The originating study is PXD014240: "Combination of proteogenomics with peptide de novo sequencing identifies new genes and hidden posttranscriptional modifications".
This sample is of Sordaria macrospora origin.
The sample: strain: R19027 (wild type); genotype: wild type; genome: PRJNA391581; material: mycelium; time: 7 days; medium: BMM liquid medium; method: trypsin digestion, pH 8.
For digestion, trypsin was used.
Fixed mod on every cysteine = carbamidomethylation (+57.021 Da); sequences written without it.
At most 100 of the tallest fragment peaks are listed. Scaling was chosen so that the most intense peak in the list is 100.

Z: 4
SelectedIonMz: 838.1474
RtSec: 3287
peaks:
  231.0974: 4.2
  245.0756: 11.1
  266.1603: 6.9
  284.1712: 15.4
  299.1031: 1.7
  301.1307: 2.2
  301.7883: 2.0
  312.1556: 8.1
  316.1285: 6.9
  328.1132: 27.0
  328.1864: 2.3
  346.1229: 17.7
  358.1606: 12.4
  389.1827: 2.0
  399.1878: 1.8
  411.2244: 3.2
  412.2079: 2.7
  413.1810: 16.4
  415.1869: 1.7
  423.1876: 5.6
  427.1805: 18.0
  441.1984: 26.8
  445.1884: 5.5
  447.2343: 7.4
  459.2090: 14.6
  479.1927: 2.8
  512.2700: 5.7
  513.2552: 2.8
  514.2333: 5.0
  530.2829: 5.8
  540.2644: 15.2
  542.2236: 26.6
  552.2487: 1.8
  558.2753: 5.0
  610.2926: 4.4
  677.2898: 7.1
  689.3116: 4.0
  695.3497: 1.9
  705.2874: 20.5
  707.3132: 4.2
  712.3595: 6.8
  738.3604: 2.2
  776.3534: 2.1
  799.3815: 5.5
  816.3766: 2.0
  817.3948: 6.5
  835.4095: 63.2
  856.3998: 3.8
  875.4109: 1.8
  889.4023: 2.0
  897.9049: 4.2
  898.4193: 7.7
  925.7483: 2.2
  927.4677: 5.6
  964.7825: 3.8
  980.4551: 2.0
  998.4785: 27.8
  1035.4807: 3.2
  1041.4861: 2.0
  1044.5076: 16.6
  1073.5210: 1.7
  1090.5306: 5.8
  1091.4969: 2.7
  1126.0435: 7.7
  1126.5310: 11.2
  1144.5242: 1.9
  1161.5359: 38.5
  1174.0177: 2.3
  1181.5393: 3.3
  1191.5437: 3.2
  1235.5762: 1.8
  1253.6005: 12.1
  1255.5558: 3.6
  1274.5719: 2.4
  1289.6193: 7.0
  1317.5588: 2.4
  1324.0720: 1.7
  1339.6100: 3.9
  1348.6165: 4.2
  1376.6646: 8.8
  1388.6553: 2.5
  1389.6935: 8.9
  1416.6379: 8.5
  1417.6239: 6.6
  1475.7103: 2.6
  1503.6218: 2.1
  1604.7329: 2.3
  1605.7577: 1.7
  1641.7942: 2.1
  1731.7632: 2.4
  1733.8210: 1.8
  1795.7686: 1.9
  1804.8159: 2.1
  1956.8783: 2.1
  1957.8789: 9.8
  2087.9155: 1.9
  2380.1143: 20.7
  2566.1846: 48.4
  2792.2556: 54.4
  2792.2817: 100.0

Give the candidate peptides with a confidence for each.
LDETVPEWEYPEKEEVSKYYPQYYHK
Confidence in the match: 0.99

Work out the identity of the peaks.
2792.28 -> y21, 835.41 -> y6, 2566.18 -> y19, 1161.54 -> y8, 998.48 -> y7, 328.11 -> int DET-H2O, 441.20 -> b4-H2O, 542.22 -> int PEWE, 2380.11 -> y18, 705.29 -> int PEWEY, 346.12 -> int DET, 1044.51 -> y16^2+, 413.18 -> int PEW, 284.17 -> y2, 540.26 -> b5-H2O, 459.21 -> b4, 358.16 -> b3, 245.08 -> int DE, 1376.66 -> y10, 1126.04 -> y17^2+, 447.23 -> y3, 1289.62 -> y9, 316.13 -> int EW, 266.16 -> y2-H2O, 530.28 -> a5, 558.28 -> b5, 610.29 -> y4, 231.10 -> int ET, 1339.61 -> y20-NH3^2+, 479.19 -> int WEY, 738.36 -> y5, 301.13 -> int YH, 1956.88 -> b16-NH3, 389.18 -> int YPQ, 552.25 -> int YYPQ, 1733.82 -> y13

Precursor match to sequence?
Using the theoretical m/z of 838.1448, one obtains an error of +3.0 ppm.

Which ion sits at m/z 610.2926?
At m/z 610.2926 the ion is y4, which denotes the last 4 residues (YYHK), charge 1+.

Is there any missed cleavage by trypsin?
2, after K13 and K18.